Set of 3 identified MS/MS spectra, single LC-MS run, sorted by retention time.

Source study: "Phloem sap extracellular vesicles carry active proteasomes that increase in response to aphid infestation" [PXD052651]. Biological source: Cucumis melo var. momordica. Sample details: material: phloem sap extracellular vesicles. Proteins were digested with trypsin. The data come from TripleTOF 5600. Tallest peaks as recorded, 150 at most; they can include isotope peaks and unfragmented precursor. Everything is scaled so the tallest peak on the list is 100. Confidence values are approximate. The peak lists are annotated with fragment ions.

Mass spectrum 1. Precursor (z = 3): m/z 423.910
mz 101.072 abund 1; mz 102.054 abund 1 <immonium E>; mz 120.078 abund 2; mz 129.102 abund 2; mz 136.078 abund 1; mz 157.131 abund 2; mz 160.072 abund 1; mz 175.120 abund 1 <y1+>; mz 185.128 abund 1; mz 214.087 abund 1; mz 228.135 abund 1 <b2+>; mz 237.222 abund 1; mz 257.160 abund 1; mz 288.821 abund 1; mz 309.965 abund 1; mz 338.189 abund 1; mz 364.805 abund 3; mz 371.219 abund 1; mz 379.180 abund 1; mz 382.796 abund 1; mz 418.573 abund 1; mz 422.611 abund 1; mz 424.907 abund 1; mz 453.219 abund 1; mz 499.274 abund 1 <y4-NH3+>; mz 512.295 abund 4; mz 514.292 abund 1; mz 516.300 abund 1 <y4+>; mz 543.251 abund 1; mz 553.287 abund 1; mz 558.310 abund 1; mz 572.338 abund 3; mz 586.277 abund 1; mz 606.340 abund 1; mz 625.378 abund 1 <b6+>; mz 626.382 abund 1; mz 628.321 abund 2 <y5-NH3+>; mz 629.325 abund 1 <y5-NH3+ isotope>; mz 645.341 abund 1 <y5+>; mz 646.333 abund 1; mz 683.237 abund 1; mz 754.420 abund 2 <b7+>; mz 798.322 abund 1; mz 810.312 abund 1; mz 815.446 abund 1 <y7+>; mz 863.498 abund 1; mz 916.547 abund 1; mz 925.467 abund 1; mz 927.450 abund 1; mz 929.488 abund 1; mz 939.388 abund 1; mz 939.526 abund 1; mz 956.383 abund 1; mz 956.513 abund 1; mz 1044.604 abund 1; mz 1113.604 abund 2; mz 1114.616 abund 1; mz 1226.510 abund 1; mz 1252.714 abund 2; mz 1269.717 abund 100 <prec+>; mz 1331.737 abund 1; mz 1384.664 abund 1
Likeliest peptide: INARLGEIMPR (probable)
Mods: none
Residues whose order the peaks leave open: I1-N2, A3-R4, L5-G6, I8-P10

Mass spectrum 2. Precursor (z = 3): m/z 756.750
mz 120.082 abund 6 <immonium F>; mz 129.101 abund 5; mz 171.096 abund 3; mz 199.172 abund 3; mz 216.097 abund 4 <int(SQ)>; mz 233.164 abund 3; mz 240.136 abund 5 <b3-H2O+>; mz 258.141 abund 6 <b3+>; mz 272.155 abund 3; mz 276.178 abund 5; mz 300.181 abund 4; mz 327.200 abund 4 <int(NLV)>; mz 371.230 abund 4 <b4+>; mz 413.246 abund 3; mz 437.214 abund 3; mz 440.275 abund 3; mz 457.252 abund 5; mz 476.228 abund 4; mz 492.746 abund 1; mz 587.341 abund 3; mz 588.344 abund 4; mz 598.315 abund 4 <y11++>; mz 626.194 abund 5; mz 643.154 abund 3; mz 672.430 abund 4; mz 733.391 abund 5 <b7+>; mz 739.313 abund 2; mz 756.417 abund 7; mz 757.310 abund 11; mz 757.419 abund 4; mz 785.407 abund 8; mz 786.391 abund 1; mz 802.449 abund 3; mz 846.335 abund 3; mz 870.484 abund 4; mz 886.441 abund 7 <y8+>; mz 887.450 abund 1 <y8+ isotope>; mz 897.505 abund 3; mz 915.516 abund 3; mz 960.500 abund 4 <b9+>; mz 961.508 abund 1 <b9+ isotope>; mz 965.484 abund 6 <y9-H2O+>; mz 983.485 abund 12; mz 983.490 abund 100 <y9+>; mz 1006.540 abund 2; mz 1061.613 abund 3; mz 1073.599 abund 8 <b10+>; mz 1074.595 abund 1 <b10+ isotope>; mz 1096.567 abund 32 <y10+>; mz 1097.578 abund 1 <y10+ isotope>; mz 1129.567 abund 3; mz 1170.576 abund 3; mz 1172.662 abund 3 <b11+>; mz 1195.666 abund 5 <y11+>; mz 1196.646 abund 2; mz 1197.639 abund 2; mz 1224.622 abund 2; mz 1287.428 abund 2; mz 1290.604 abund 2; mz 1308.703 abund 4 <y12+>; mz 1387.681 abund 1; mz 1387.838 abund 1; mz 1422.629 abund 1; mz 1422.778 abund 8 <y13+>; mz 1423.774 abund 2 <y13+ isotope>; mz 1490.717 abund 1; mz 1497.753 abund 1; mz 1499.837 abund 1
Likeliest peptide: ASVLSQFLNLVLPTGSEVHTR (probable)
Mods: none
Residues whose order the peaks leave open: A1-V3, S5-F7, T14-R21

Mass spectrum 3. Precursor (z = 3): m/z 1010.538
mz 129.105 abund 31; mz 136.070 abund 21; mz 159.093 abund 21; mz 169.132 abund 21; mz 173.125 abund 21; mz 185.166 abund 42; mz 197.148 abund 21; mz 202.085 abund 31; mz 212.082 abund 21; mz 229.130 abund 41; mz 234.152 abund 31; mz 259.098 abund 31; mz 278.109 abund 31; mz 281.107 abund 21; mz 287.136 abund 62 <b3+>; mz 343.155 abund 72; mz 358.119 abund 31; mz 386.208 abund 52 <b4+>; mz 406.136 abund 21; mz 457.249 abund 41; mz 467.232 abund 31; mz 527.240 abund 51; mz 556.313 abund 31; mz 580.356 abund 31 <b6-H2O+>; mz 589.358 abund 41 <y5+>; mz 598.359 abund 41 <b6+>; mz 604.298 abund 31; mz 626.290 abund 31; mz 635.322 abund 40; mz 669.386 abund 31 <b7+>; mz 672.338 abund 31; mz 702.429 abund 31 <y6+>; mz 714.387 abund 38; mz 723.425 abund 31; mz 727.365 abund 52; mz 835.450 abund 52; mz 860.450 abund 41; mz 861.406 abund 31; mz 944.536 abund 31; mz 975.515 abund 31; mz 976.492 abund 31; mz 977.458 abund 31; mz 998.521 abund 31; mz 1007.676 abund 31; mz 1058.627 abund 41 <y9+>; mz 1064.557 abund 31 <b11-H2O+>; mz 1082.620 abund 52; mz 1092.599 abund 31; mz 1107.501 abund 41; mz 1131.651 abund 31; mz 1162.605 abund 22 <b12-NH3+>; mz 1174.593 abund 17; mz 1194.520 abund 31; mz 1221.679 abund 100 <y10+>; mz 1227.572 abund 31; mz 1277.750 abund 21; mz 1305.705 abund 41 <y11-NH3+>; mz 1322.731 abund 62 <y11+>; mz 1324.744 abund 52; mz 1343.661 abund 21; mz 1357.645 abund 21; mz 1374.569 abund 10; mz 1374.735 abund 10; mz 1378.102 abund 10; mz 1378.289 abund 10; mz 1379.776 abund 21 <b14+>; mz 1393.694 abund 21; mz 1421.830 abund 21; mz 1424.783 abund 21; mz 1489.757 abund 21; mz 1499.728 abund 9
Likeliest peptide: GTQVVLAANDLPSINDVTYNELIEILSK (probable)
Mods: none
Residues whose order the peaks leave open: G1-Q3, V5-L6, A8-I14, N15-V17, N20-L22, E24-K28